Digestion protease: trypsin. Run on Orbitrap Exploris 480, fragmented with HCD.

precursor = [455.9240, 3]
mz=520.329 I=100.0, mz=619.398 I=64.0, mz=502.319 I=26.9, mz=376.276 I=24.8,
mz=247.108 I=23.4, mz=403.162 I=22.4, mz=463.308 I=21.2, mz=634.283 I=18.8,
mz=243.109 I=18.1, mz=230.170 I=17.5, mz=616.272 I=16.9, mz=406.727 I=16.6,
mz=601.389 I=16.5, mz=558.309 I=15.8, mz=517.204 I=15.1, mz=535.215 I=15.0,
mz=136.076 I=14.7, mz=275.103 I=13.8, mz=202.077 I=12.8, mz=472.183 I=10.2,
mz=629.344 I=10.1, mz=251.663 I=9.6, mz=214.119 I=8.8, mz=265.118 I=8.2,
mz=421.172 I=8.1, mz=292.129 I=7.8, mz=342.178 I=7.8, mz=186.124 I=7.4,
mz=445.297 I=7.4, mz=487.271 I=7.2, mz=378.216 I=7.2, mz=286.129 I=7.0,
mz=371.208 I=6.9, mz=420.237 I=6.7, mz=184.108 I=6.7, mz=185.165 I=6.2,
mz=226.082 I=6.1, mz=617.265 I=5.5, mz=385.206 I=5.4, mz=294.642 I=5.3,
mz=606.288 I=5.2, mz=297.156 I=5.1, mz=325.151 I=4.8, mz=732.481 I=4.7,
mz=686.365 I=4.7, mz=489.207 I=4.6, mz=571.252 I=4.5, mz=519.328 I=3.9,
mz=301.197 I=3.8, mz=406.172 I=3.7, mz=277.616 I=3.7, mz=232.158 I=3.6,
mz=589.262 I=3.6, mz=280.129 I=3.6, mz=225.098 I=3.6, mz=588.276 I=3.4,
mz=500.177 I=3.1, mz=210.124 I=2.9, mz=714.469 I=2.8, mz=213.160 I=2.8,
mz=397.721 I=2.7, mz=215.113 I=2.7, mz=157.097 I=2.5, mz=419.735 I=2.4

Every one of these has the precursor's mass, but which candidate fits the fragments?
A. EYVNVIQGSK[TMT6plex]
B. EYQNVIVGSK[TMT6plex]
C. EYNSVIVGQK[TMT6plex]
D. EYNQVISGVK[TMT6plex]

Result: B, EYQNVIVGSK[TMT6plex].

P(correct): 99%
What each peak is: 376.276 is y1+, 463.308 is y2+, 232.158 is y2++, 520.329 is y3+, 619.398 is y4+, 732.481 is y5+, 421.172 is b3+, 535.215 is b4+, 634.283 is b5+, 445.297 is y2-H2O+, 502.319 is y3-H2O+, 251.663 is y3-H2O++, 601.389 is y4-H2O+, 301.197 is y4-H2O++, 714.469 is y5-H2O+, 275.103 is b2-H2O+, 403.162 is b3-H2O+, 517.204 is b4-H2O+, 616.272 is b5-H2O+, 265.118 is a2+, 606.288 is a5+, 157.097 is internal VG, 185.165 is internal VI-CO, 186.124 is internal NV-CO, 213.160 is internal VI, 214.119 is internal NV, 215.113 is internal QN-CO, 243.109 is internal QN, 292.129 is internal YQ, 342.178 is internal QNV, 406.172 is internal YQN, 136.076 is immonium Y, 230.170 is tag ion